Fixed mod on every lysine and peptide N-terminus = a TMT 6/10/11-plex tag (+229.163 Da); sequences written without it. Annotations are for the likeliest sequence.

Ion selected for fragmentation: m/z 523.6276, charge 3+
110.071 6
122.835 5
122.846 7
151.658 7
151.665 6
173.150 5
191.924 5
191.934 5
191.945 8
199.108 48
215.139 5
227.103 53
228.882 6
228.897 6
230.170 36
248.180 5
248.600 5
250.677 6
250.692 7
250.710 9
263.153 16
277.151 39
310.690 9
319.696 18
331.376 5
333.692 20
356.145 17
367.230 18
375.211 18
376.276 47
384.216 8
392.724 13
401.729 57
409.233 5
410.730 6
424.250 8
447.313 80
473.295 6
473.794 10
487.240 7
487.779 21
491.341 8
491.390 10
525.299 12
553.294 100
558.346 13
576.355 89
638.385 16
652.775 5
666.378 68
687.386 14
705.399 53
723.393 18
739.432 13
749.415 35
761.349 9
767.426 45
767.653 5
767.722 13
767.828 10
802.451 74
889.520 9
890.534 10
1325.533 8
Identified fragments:
  110.071 imm(H)
  199.108 int TP
  215.139 int LT
  227.103 int PE
  230.170 cleaved tag
  277.151 b3++
  333.692 b4++
  356.145 int PEE
  367.230 b1
  375.211 b5-H2O++
  376.276 y1
  384.216 b5++
  392.724 y5-H2O++
  401.729 y5++
  424.250 b2
  447.313 y2
  525.299 a3
  553.294 b3
  558.346 y3-H2O
  576.355 y3
  638.385 a4
  666.378 b4
  687.386 y4-H2O
  705.399 y4
  739.432 a5
  749.415 b5-H2O
  767.426 b5
  802.451 y5
Ranking: {"HGELTPEEAK": "99%"}
Modifications: only the fixed ones
Error: -0.1 ppm
Matched intensity: 77%
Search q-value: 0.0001
Measured neutral mass: 1567.861 Da
Order taken from the database: none

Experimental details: The origin of the sample is Lacticaseibacillus rhamnosus. The study compares the proteomes of naturally secreted extracellular vesicles (EVs) and artificially generated cell-derived vesicles (CDVs) from a water kefir isolate of Lactobacillus rhamnosus. The vesicle types were also compared in antioxidant and anti-inflammatory cell assays. Six samples were TMT 6-plex labelled and pooled into one LC-MS/MS run. Vesicles lysed in 8 M urea, reduced with DTT, alkylated with iodoacetamide, trypsin digested, C18 desalted, TMT 6-plex labelled and pooled; nano-LC on PepMap C18 50 cm, 180 min gradient, Orbitrap Exploris 480. The sample: strain: BS-Pro-8 (KCTC 15876BP); material: bacterial vesicles (extracellular vesicles and cell-derived vesicles, pooled); method: TMT 6-plex, nano-LC C18, Orbitrap Exploris 480; tmt channels: extracellular vesicles and cell-derived vesicles. Digestion protease: trypsin. Note that fragmentation was by HCD.